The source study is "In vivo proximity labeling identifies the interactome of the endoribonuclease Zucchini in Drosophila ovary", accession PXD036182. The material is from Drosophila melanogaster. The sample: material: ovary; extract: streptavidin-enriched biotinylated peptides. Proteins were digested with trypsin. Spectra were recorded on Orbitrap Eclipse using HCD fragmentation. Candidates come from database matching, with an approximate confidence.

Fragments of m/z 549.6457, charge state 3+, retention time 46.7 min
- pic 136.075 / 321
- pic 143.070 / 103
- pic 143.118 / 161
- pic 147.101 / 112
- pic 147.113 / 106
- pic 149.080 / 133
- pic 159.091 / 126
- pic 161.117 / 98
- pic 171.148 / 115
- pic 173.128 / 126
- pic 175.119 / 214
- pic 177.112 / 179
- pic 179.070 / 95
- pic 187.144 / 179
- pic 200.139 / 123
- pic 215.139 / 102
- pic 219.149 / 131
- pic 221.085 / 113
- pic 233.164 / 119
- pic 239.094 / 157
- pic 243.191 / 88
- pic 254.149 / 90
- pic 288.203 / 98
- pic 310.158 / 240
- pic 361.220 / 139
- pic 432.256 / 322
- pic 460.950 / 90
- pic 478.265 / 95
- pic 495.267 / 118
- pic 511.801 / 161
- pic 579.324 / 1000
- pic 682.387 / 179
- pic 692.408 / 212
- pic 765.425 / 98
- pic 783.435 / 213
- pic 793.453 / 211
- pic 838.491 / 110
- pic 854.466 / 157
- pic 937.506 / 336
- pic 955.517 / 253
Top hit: SIRPLDTATIFASVR
Confidence: 0.99
Modified residues: none
Formula: C73H123N21O22
Calculated monoisotopic mass: 1645.9152 Da
Precursor error: +0.1 ppm
Cleavages seen: 8 of 14
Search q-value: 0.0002
Protein: Pyruvate dehydrogenase E1 component subunit beta, mitochondrial (Pdhb, Q7K5K3)
Order not fixed by the main ion series: S1-D6, S13-V14
Identified fragments: 173.13 = a2 | 175.12 = y1 | 187.14 = int TI-CO | 215.14 = int TI | 361.22 = y3 | 432.26 = y4 | 478.27 = b9++ | 579.32 = y5 | 682.39 = b6 | 692.41 = y6 | 765.43 = b7-H2O | 783.44 = b7 | 793.45 = y7 | 854.47 = b8 | 937.51 = b9-H2O | 955.52 = b9